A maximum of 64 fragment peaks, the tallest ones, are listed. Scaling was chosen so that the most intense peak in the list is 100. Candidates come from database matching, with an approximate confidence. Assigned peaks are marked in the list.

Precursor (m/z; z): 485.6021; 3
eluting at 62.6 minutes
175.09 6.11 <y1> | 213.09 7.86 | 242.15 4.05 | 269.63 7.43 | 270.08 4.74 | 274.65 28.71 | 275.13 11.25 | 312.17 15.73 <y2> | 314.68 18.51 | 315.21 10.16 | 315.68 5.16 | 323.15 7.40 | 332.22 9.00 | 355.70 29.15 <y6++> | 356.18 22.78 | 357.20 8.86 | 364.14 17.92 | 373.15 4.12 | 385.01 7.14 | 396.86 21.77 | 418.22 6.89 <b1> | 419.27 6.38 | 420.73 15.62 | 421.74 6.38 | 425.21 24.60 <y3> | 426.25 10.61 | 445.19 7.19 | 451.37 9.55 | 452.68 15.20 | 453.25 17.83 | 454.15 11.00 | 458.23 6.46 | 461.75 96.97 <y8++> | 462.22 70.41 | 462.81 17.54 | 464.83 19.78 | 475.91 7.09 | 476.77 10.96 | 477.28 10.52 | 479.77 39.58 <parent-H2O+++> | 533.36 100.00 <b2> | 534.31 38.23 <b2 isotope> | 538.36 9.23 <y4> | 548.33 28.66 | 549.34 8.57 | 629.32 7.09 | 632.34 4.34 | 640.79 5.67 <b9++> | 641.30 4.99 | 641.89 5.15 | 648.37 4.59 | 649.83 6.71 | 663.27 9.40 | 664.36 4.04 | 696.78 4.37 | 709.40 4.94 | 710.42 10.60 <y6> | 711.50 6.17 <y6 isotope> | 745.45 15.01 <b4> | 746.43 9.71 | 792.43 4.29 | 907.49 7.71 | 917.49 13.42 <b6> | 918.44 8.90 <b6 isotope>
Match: [TMTpro]-LDPDGDLLHR (prob. 0.99)
Modifications: a TMTpro tag on the N-terminus; Calculated monoisotopic mass: 1453.7850 Da; Matched intensity: 43%; Source protein: Transcriptional regulator, TetR family (KY5_7343, A0A291QKY8); Residues: 164-173; Organism: Streptomyces formicae; Measured neutral mass: 1453.784 Da; Residues the ladder does not order: P3-D4, G5-D6

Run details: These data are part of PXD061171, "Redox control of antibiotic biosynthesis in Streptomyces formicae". Source organism: Streptomyces formicae. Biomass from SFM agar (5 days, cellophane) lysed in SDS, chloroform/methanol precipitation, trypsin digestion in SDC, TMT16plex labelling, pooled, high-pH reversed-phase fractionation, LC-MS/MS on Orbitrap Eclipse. Recorded for this sample: material: whole-cell biomass; medium: SFM agar; time: 5 days growth. The sample was digested using trypsin. Instrument: Orbitrap Eclipse (fragmentation by CID). Expect fragment mass errors of up to 0.5 m/z.